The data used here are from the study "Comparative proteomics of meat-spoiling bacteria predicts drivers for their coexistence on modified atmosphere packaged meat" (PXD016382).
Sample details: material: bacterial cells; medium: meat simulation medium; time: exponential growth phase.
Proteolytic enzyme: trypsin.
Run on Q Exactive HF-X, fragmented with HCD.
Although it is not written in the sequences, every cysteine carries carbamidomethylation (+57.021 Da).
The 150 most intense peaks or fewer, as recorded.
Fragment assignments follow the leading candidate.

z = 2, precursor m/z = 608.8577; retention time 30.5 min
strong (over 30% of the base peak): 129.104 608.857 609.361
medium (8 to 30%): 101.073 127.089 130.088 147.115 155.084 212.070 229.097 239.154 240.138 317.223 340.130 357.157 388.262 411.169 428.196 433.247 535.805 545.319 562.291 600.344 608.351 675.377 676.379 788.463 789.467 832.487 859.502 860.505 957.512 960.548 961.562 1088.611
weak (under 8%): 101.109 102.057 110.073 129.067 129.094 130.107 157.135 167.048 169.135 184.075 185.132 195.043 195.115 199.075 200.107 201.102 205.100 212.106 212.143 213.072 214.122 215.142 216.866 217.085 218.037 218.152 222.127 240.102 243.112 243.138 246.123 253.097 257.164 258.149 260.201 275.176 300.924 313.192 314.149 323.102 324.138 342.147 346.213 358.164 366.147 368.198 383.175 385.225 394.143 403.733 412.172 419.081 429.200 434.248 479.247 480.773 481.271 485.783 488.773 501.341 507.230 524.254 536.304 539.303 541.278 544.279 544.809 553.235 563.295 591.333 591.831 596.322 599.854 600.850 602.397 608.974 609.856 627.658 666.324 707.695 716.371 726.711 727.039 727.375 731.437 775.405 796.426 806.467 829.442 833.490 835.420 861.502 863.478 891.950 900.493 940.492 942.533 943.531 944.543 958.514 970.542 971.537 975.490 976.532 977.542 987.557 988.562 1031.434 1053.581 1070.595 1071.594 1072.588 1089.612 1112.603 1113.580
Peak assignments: 147.115 y_1, 260.201 y_2, 317.223 y_3, 388.262 y_4, 501.341 y_5, 602.397 y_6, 731.437 y_7, 832.487 y_8, 960.548 y_9, 480.773 y_9^2, 1088.611 y_10, 544.809 y_10^2, 257.164 b_2, 385.225 b_3, 716.371 b_6, 900.493 b_8, 957.512 b_9, 1070.595 b_10, 535.805 b_10^2, 129.104 y_1-H2O, 130.088 y_1-NH3, 942.533 y_9-H2O, 943.531 y_9-NH3, 1071.594 y_10-NH3, 239.154 b_2-H2O, 240.138 b_2-NH3, 368.198 b_3-NH3, 940.492 b_9-NH3, 1053.581 b_10-NH3, 101.109 a_1, 599.854 parent-H2O^2, 600.344 parent-NH3^2, 608.857 parent^2, 101.073 Imm-Q, 102.057 Imm-E, 130.107 y_1-H2O isotope, 481.271 y_9^2 isotope, 536.304 b_10^2 isotope, 600.850 parent-NH3^2 isotope, 609.361 parent^2 isotope, 833.490 y_8 isotope, 958.514 b_9 isotope, 1072.588 y_10-NH3 isotope, 1089.612 y_10 isotope
Possible peptides:
#1 KQQTETIAGIK: 99%
Modified residues: none
Intensity explained: 49%
Bond coverage: 10 of 10
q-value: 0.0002
Protein's organism: Carnobacterium divergens
Observed mass: 1215.701 Da
Likely also present: NNQAIIESAQK, 2+, precursor 608.33. Ions: 229.097 b_2, 275.176 y_2, 346.213 y_3, 357.157 b_3, 428.196 b_4, 433.247 y_4, 541.278 b_5, 562.291 y_5, 675.377 y_6, 788.463 y_7, 859.502 y_8, 987.557 y_9